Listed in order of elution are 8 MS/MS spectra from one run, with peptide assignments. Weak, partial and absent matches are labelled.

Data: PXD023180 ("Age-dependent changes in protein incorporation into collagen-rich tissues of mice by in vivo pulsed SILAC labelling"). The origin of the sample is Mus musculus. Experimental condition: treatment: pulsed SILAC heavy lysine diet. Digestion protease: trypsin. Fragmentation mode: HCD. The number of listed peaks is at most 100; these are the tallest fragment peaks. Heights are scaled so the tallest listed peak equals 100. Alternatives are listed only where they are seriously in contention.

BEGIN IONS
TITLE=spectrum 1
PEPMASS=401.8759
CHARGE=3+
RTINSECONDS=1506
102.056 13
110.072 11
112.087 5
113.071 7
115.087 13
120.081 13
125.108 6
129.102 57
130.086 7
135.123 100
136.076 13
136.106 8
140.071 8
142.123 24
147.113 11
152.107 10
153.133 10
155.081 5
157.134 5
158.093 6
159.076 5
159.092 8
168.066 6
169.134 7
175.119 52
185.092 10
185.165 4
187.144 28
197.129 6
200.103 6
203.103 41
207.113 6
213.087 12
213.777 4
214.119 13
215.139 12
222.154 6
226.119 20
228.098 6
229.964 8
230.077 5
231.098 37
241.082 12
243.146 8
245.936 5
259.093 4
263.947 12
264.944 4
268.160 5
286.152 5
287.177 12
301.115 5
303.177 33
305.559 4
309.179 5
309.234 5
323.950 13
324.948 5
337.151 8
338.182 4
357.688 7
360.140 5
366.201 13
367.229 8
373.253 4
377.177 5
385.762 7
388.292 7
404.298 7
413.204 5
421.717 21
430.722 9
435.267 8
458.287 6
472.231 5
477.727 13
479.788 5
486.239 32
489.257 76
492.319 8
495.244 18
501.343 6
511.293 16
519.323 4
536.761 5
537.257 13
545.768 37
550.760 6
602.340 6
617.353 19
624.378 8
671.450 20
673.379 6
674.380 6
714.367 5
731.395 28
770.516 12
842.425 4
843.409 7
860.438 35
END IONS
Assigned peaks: {"y1": 175.119, "y2": 303.177, "y3": 489.257, "y4": 617.353, "y4²⁺": 309.179, "y5": 731.395, "y5²⁺": 366.201, "y6": 860.438, "y6²⁺": 430.722, "y7²⁺": 495.244, "y8²⁺": 545.768, "b2": 215.139, "y1-NH3": 158.093, "y2-NH3": 286.152, "y3-NH3": 472.231, "y5-NH3": 714.367, "y5-NH3²⁺": 357.688, "y6-H2O": 842.425, "y6-NH3": 843.409, "y6-H2O²⁺": 421.717, "y7-H2O²⁺": 486.239, "y8-H2O²⁺": 536.761, "y8-NH3²⁺": 537.257, "b2-H2O": 197.129, "a2": 187.144, "internal-TEE": 360.140, "immonium E": 102.056, "immonium R-NH3": 112.087, "immonium W": 159.092}
Sequences that fit:
1) LTEENKWQR (confidence 0.99)
Modified residues: none
Precursor error: +1.2 ppm
Bond coverage: 8 of 8
Source protein: Titin (Ttn, A2ASS6)
Residues: 21712-21720
Species: Mus musculus
Specificity: one end was not made by the enzyme

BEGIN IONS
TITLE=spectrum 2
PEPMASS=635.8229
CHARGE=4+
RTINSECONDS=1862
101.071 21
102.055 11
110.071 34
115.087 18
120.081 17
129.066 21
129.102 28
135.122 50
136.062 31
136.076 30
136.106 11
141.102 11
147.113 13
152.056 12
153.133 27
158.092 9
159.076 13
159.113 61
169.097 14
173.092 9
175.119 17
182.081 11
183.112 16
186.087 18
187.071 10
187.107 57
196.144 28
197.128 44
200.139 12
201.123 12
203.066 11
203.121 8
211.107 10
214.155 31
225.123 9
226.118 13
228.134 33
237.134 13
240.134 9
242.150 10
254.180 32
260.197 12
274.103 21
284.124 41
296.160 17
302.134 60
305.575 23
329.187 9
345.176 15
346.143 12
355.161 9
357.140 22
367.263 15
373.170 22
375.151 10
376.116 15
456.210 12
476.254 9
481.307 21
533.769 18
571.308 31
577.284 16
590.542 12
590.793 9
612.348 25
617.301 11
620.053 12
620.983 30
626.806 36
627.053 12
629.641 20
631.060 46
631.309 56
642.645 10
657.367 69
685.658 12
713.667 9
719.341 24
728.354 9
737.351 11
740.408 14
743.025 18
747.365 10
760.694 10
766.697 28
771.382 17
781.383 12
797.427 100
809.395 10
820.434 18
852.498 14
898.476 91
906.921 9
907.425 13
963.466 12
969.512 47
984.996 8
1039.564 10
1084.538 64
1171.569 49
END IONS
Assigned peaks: {"y1": 175.119, "y6": 657.367, "y6²⁺": 329.187, "y7": 820.434, "y10²⁺": 617.301, "y19³⁺": 728.354, "y20³⁺": 747.365, "b2": 228.134, "y1-NH3": 158.092, "b2-NH3": 211.107, "a2": 200.139, "p-NH3⁴⁺": 631.060, "immonium Q": 101.071, "immonium E": 102.055, "immonium H": 110.071, "immonium F": 120.081, "immonium Y": 136.076, "p-NH3⁴⁺ isotope": 631.309}
Sequences that fit:
1) INAGSQNAHQGKVEFHYPQVASR picked at isotope +2 (confidence 0.80)

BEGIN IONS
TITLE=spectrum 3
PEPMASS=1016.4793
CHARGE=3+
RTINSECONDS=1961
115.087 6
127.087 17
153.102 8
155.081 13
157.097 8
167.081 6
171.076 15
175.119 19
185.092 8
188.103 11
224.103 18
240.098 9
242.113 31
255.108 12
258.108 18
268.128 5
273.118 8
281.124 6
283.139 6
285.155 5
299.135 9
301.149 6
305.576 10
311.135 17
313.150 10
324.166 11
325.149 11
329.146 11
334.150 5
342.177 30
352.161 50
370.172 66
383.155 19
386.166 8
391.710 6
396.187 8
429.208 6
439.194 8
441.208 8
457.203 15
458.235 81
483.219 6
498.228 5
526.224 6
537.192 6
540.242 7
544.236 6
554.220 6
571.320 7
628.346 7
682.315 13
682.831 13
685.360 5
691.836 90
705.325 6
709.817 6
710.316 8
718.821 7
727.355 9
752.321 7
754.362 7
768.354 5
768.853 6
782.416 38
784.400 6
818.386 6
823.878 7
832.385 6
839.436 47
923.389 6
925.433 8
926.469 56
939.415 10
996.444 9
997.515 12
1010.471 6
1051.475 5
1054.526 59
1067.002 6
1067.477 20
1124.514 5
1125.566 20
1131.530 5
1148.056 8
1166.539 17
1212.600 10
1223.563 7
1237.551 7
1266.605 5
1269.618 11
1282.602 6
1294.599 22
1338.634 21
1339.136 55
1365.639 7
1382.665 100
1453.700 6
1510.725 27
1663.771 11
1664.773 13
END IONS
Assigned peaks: {"y1": 175.119, "y4": 458.235, "y5": 571.320, "y6": 628.346, "y27²⁺": 1282.602, "b3": 258.108, "b5": 386.166, "b6": 483.219, "b7": 540.242, "b16": 1338.634, "y4-NH3": 441.208, "b3-H2O": 240.098, "b14-H2O": 1166.539, "p-NH3³⁺": 1010.471}
Sequences that fit:
1) GEAGAPGVKGESGSPGEN(deam)GSPGPMGPRGLPGER picked at isotope +1 (confidence 0.85)
Modified residues: deamidation on N18
Bond coverage: 9 of 32
Source protein: Collagen alpha-1(II) chain (Col2a1, P28481)
Residues: 300-332
Species: Mus musculus

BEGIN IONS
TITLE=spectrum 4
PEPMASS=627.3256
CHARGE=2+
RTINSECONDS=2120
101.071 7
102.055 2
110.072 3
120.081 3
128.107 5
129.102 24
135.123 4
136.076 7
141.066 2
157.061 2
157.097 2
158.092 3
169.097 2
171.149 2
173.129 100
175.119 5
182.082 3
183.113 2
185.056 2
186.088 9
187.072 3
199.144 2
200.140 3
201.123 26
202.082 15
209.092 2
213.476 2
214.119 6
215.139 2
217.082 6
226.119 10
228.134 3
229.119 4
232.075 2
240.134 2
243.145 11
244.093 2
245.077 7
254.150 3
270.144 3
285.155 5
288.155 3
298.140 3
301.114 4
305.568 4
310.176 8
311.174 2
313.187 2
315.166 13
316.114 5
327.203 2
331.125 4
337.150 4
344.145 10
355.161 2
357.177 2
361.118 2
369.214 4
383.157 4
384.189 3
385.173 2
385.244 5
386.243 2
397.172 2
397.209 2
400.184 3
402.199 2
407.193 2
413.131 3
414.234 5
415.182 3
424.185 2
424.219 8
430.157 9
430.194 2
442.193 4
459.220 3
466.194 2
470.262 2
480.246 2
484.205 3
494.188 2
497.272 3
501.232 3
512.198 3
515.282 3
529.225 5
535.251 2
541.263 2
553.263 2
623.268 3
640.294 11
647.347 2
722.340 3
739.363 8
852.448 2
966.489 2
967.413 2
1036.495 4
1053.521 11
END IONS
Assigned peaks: {"y1": 182.082, "y2": 310.176, "y3": 424.219, "y4": 553.263, "y5": 640.294, "y6": 739.363, "y7": 852.448, "y8": 966.489, "y9": 1053.521, "b2": 201.123, "b3": 288.155, "b4": 402.199, "b5": 515.282, "y3-NH3": 407.193, "y4-H2O": 535.251, "y5-NH3": 623.268, "y6-NH3": 722.340, "y9-NH3": 1036.495, "b2-H2O": 183.113, "b3-H2O": 270.144, "b4-H2O": 384.189, "b4-NH3": 385.173, "b5-H2O": 497.272, "a2": 173.129, "internal-NL-CO": 200.140, "internal-SN": 202.082, "internal-SE": 217.082, "internal-NL": 228.134, "internal-NK": 243.145, "internal-EN": 244.093, "internal-SNL": 315.166, "internal-NLV": 327.203, "internal-SEN": 331.125, "internal-VSNL": 414.234, "internal-VSEN": 430.194, "internal-SENK": 459.220, "immonium E": 102.055, "immonium Y": 136.076}
Sequences that fit:
1) TVSNLVSENKY (confidence 0.99)
Modified residues: none
Precursor error: +5.4 ppm
Bond coverage: 9 of 10
Source protein: Nebulin (Neb, A0A571BF58)
Residues: 6401-6411
Species: Mus musculus
Specificity: one end was not made by the enzyme

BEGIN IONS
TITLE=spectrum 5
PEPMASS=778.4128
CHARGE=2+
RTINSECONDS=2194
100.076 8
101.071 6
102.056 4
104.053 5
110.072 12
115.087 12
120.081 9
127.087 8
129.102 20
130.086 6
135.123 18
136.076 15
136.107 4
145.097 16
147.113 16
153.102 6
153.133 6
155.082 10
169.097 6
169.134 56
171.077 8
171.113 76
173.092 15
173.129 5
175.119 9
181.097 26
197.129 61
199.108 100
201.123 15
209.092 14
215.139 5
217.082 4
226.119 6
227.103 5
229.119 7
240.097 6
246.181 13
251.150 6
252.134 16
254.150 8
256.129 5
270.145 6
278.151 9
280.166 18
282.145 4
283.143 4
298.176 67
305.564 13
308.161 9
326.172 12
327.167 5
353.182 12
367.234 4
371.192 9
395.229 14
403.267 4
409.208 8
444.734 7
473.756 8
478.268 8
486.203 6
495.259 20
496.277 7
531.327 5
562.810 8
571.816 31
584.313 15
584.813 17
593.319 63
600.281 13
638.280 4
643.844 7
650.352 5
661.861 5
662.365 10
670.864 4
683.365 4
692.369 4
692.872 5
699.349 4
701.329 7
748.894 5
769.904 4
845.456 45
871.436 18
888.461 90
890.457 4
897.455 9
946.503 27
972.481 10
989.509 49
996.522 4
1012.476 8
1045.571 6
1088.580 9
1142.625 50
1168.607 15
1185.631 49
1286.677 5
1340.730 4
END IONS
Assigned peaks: {"y1": 147.113, "y2": 246.181, "y3": 403.267, "y4": 531.327, "y5": 662.365, "y7": 888.461, "y7²⁺": 444.734, "y8": 989.509, "y8²⁺": 495.259, "y9": 1088.580, "y10": 1185.631, "y10²⁺": 593.319, "y11": 1286.677, "y11²⁺": 643.844, "y12²⁺": 692.369, "b2": 173.092, "b3": 270.145, "b4": 371.192, "y1-H2O": 129.102, "y1-NH3": 130.086, "y7-NH3": 871.436, "y8-NH3": 972.481, "y10-NH3": 1168.607, "y10-H2O²⁺": 584.313, "y12-H2O²⁺": 683.365, "b2-H2O": 155.082, "b3-H2O": 252.134, "b4-H2O": 353.182, "b7-H2O": 650.352, "a2": 145.097, "p-NH3²⁺": 769.904, "internal-TPV-H2O": 280.166, "internal-TPV": 298.176, "internal-PTPV": 395.229, "internal-PEMQ": 486.203, "internal-PTPVT": 496.277, "immonium Q": 101.071, "immonium E": 102.056, "immonium M": 104.053, "y10-H2O²⁺ isotope": 584.813, "y12²⁺ isotope": 692.872}
Sequences that fit:
1) ATPTPVTPEMQR(cit)VK (confidence 0.85)
Modified residues: citrullination on R12
Precursor error: +2.2 ppm
Bond coverage: 11 of 13

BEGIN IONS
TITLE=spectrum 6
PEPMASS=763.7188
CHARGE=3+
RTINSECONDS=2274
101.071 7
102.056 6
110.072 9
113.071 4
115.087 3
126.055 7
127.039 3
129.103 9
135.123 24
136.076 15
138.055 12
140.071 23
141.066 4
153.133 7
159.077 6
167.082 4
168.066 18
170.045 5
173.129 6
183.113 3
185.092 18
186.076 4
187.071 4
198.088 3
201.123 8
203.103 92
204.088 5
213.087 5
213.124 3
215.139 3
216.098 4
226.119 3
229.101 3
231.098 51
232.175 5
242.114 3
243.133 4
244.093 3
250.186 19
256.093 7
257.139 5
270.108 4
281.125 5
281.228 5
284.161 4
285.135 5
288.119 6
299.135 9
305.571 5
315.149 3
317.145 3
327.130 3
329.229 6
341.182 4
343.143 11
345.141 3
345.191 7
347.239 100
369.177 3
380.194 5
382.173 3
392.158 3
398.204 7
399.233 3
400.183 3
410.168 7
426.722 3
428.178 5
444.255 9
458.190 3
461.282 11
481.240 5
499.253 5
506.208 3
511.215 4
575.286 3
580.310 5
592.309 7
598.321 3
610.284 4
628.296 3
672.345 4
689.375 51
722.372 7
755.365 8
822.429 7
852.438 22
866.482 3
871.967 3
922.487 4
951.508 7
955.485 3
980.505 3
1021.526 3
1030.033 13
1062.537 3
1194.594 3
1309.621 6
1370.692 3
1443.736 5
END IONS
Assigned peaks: {"y1": 153.133, "y2": 250.186, "y3": 347.239, "y4": 461.282, "y6": 689.375, "y6²⁺": 345.191, "y7": 852.438, "y7²⁺": 426.722, "y8": 951.508, "y10": 1194.594, "y11": 1309.621, "y12": 1443.736, "y12²⁺": 722.372, "y14²⁺": 822.429, "y15²⁺": 871.967, "y16²⁺": 922.487, "y19²⁺": 1030.033, "b2": 231.098, "b3": 288.119, "b4": 345.141, "y1-H2O": 135.123, "y2-H2O": 232.175, "y3-H2O": 329.229, "y4-NH3": 444.255, "y6-NH3": 672.345, "y9-NH3": 1062.537, "y19-NH3²⁺": 1021.526, "b2-H2O": 213.087, "b3-H2O": 270.108, "b4-H2O": 327.130, "b5-H2O": 428.178, "b7-H2O": 628.296, "a2": 203.103, "a4": 317.145, "internal-GT-H2O": 141.066, "internal-GT": 159.077, "internal-TV-CO": 173.129, "internal-TV-H2O": 183.113, "internal-EG": 187.071, "internal-GGT-H2O": 198.088, "internal-TV": 201.123, "internal-GGT": 216.098, "internal-PM": 229.101, "internal-DQ": 244.093, "internal-PMN": 343.143, "internal-DDQV": 458.190, "internal-YPMN": 506.208, "immonium Q": 101.071, "immonium E": 102.056, "immonium Y": 136.076}
Sequences that fit:
1) TEGGTTVTVK(+6)DDQVYPMNPPK(+6) (confidence 0.99)
Modified residues: a heavy SILAC label on K10 and a heavy SILAC label on K21
Precursor error: -2.2 ppm
Bond coverage: 16 of 20
Source protein: Myosin-1 (Myh1, Q5SX40)
Residues: 64-84
Species: Mus musculus

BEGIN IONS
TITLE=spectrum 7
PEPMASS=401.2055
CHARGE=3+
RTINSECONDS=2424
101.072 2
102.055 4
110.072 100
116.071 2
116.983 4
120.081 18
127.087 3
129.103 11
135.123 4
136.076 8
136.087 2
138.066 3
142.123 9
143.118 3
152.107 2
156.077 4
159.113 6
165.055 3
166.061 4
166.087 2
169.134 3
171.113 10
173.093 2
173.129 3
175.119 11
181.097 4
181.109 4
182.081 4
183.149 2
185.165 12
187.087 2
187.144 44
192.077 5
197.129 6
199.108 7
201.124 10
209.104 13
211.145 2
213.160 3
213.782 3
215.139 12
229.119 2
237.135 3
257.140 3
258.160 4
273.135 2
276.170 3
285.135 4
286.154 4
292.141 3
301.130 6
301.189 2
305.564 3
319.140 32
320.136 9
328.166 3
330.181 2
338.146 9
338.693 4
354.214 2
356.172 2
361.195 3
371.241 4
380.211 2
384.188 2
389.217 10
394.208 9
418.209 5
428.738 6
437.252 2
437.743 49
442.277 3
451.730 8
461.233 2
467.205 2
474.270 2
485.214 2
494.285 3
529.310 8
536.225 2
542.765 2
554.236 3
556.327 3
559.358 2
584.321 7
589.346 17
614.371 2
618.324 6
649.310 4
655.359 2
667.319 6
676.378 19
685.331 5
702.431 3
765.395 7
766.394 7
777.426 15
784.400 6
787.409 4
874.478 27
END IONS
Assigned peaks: {"y1": 182.081, "y2": 319.140, "y3": 418.209, "y5": 618.324, "y6": 765.395, "y7²⁺": 451.730, "b2": 229.119, "b7": 784.400, "y2-H2O": 301.130, "y9-H2O²⁺": 542.765, "b7-H2O": 766.394, "a2": 201.124, "internal-EAH-H2O": 320.136, "internal-EAH": 338.146, "internal-AHF": 356.172, "internal-SLVH": 437.252, "internal-EAHF": 485.214, "immonium E": 102.055, "immonium H": 110.072, "immonium F": 120.081, "immonium Y": 136.076}
Sequences that fit:
1) VEAHFSLVHY (confidence 0.95)
Modified residues: none
Precursor error: +1.6 ppm
Bond coverage: 7 of 9
Source protein: Myosin-1 (Myh1, Q5SX40)
Residues: 576-585
Species: Mus musculus
Specificity: one end was not made by the enzyme

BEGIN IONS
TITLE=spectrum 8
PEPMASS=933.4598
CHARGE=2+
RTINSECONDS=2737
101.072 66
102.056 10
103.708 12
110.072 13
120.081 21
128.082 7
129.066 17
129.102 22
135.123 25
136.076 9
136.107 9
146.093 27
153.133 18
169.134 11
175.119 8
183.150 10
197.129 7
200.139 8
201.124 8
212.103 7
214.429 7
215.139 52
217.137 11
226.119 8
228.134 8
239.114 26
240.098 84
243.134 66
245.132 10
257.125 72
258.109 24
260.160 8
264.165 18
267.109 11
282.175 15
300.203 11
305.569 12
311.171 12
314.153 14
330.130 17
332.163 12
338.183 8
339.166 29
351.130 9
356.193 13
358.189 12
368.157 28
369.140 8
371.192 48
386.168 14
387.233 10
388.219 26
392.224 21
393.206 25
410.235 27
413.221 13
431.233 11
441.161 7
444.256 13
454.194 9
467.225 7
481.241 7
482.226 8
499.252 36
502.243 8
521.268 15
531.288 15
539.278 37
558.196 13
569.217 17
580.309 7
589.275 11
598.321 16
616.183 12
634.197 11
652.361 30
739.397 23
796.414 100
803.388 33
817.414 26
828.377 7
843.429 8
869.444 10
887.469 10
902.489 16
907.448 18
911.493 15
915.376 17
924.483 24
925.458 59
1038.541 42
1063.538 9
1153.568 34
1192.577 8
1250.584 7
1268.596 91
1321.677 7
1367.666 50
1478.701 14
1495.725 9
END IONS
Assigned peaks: {"y1": 153.133, "y2": 282.175, "y3": 410.235, "y4": 539.278, "y5": 652.361, "y6": 739.397, "y7": 796.414, "y8": 925.458, "y9": 1038.541, "y10": 1153.568, "y11": 1268.596, "y12": 1367.666, "y13": 1495.725, "b2": 243.134, "b3": 371.192, "b4": 499.252, "b5": 598.321, "b7": 828.377, "y1-H2O": 135.123, "y1-NH3": 136.107, "y2-H2O": 264.165, "y3-H2O": 392.224, "y3-NH3": 393.206, "y4-H2O": 521.268, "y8-H2O": 907.448, "y11-H2O": 1250.584, "y13-NH3": 1478.701, "y14-H2O²⁺": 803.388, "b4-H2O": 481.241, "b4-NH3": 482.226, "b5-H2O": 580.309, "a2": 215.139, "internal-QV-CO": 200.139, "internal-SL": 201.124, "internal-QV": 228.134, "internal-EQ-H2O": 240.098, "internal-QQ": 257.125, "internal-EQ": 258.109, "internal-VDD": 330.130, "internal-QQV": 356.193, "internal-EQQ-H2O": 368.157, "internal-EQQ": 386.168, "immonium Q": 101.072, "immonium E": 102.056}
Sequences that fit:
1) LEQQVDDLEGSLEQEK(+6) (confidence 0.99)
Modified residues: a heavy SILAC label on K16
Precursor error: +2.8 ppm
Bond coverage: 14 of 15